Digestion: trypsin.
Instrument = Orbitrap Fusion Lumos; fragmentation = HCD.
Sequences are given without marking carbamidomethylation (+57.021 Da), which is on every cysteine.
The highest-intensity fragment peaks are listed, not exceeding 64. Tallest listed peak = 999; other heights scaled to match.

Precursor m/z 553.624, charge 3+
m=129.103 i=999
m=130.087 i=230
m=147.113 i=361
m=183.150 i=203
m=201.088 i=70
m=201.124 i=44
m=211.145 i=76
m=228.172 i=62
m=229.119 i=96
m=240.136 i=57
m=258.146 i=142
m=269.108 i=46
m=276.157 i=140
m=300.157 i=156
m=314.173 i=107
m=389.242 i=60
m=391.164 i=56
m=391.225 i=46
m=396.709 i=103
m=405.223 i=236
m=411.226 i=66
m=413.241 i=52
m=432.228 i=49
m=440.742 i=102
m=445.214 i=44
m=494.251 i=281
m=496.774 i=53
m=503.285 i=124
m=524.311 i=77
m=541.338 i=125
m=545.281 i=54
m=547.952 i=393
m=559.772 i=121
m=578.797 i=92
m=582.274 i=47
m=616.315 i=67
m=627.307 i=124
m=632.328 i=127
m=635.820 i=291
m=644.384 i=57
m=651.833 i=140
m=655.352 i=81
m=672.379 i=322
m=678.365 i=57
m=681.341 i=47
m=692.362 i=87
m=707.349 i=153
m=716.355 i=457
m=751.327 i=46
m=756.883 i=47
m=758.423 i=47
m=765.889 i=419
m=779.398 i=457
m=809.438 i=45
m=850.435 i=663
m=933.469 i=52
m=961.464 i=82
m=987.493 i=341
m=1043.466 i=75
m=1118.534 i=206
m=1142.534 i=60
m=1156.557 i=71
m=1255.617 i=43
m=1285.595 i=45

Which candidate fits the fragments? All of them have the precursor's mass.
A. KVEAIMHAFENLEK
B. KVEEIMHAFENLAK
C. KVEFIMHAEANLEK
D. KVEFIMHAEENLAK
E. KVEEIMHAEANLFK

Option A: KVEAIMHAFENLEK. How many b and y ions does each candidate match? 25 for A, 7 for B, 12 for C, 6 for D and 7 for E.

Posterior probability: 99%
Explained peaks: 147.11 = y1 +K, 276.16 = y2 +E, 389.24 = y3 +L, 503.29 = y4 +N, 632.33 = y5 +E, 779.40 = y6 +F, 850.44 = y7 +A, 987.49 = y8 +H, 494.25 = y8^2, 1118.53 = y9 +M, 559.77 = y9^2, 616.32 = y10^2 +I, 651.83 = y11^2 +A, 716.36 = y12^2 +E, 765.89 = y13^2 +V, 228.17 = b2 +KV, 541.34 = b5 +EAI, 672.38 = b6 +M, 809.44 = b7 +H, 405.22 = b7^2, 440.74 = b8^2 +A, 578.80 = b10^2 +FE, 635.82 = b11^2 +N, 692.36 = b12^2 +L, 756.88 = b13^2 +E, 129.10 = y1-H2O, 130.09 = y1-NH3, 258.15 = y2-H2O, 707.35 = y12-H2O^2, 211.15 = b2-NH3, 411.23 = b4-NH3, 524.31 = b5-NH3, 655.35 = b6-NH3, 396.71 = b7-NH3^2, 432.23 = b8-NH3^2, 627.31 = b11-NH3^2, 644.38 = a6, 547.95 = prec-NH3^3, 201.09 = EA internal, 201.12 = VE-CO internal, 229.12 = VE internal, 269.11 = MH internal, 300.16 = VEA internal, 314.17 = EAI internal, 391.16 = FEN internal, 413.24 = VEAI internal, 445.21 = EAIM internal